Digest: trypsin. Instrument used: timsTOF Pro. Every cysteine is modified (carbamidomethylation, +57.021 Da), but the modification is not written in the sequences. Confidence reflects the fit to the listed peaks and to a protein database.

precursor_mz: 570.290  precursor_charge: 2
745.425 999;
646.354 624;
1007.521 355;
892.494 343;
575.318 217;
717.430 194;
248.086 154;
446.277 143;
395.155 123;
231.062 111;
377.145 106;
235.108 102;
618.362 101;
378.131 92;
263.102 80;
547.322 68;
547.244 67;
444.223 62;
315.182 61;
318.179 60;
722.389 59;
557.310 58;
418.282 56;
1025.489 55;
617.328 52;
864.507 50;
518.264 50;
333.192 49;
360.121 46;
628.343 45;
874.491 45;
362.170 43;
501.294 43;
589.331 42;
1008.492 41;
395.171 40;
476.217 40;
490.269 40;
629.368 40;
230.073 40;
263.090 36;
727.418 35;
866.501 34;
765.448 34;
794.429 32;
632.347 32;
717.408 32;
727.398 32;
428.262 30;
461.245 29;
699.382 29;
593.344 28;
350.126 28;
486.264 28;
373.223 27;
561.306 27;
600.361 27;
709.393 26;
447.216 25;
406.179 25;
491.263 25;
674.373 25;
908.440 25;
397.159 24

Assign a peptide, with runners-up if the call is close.
KGFLEAVFDN
ID confidence: almost certain

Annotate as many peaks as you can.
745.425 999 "b7";
646.354 624 "b6";
1007.521 355 "b9";
892.494 343 "b8";
575.318 217 "b5";
717.430 194 "a7";
248.086 154 "y2";
446.277 143 "b4";
395.155 123 "y3";
231.062 111 "y2-NH3";
377.145 106 "y3-H2O";
235.108 102 "FD-CO internal";
618.362 101 "a6";
378.131 92 "y3-NH3";
263.102 80 "FD internal";
547.322 68 "a5";
547.244 67 "y5-H2O";
444.223 62 "none";
315.182 61 "b3-H2O";
318.179 60 "GFL internal";
722.389 59 "none";
557.310 58 "b5-H2O";
418.282 56 "a4";
1025.489 55 "none";
617.328 52 "none";
864.507 50 "none";
518.264 50 "none";
333.192 49 "b3";
360.121 46 "none";
628.343 45 "b6-H2O";
874.491 45 "b8-H2O";
362.170 43 "VFD internal";
501.294 43 "none";
589.331 42 "none";
1008.492 41 "none";
395.171 40 "none";
476.217 40 "y4-H2O";
490.269 40 "none";
629.368 40 "none";
230.073 40 "y2-H2O";
263.090 36 "none";
727.418 35 "b7-H2O";
866.501 34 "none";
765.448 34 "none";
794.429 32 "none";
632.347 32 "none";
717.408 32 "none";
727.398 32 "none";
428.262 30 "b4-H2O";
461.245 29 "none";
699.382 29 "none";
593.344 28 "none";
350.126 28 "none";
486.264 28 "none";
373.223 27 "none";
561.306 27 "none";
600.361 27 "none";
709.393 26 "none";
447.216 25 "none";
406.179 25 "none";
491.263 25 "none";
674.373 25 "none";
908.440 25 "none";
397.159 24 "none"

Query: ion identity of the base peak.
Ion b7 is the peak at m/z 745.425: the first 7 residues (KGFLEAV), charge 1+.

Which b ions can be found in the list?
b3, b4, b5, b6, b7, b8 and b9.